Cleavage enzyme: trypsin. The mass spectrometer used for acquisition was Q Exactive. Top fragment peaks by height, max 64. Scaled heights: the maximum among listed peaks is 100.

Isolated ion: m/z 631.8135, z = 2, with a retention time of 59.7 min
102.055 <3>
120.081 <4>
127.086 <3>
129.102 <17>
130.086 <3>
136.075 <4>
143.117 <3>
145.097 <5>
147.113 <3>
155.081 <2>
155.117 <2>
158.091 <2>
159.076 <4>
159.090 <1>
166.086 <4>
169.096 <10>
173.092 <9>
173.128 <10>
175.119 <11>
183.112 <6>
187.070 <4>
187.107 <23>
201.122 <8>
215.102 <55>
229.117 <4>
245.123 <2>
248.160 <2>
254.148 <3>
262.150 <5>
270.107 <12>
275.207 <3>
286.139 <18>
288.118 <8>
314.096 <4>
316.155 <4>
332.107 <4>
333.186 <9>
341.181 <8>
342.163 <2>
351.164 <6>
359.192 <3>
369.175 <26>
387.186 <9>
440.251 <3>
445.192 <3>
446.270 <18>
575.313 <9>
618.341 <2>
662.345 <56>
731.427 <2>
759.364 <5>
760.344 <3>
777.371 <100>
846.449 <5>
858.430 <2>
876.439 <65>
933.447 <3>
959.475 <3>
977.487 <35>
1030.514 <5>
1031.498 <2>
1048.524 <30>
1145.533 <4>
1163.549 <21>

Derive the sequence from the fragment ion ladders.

Precursor (2+) at m/z 631.8135: neutral mass 1261.612 Da.

In the y series, reading runs from the C-terminus and begins at water plus a proton (19.018):
y1 175.119: +156.101 = R
y2 262.150: +87.031 = S
y3 333.186: +71.036 = A
y4 446.270: +113.084 = L/I
y5 575.313: +129.043 = E
y6 662.345: +87.032 = S
y7 777.371: +115.026 = D
y8 876.439: +99.068 = V
y9 977.487: +101.048 = T
y10 1048.524: +71.037 = A
y11 1163.549: +115.025 = D
Step from the last y ion to MH+: 99.07 = V

Series: b; read from: N-terminus; start: a proton (1.007):
b2 215.102: +214.095 = a gap that may be D + V (this step gives no order)
b3 286.139: +71.037 = A
b4 387.186: +101.047 = T

The matching peptide is VDATVDSELASR; 1261.615 Da is its calculated mass. Caveat: nothing in these steps tells L from I.

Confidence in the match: confident
Explained peaks:
imm. E 102.055
internal AT-CO 145.097
internal AT-H2O 155.081
y1-NH3 158.091
internal AS 159.076
internal AT 173.092
internal TV-CO 173.128
y1 175.119
internal TV-H2O 183.112
internal DA 187.070
a2 187.107
internal TV 201.122
b2 215.102
y2-NH3 245.123
y2 262.150
internal DAT-H2O 270.107
b3 286.139
internal DAT 288.118
internal DSE-H2O 314.096
internal DSE 332.107
y3 333.186
a4 359.192
b4-H2O 369.175
b4 387.186
internal DSEL 445.192
y4 446.270
y5 575.313
y6 662.345
y7-H2O 759.364
y7-NH3 760.344
y7 777.371
y8-H2O 858.430
y8 876.439
y9-H2O 959.475
y9 977.487
y10-H2O 1030.514
y10-NH3 1031.498
y10 1048.524
y11-H2O 1145.533
y11 1163.549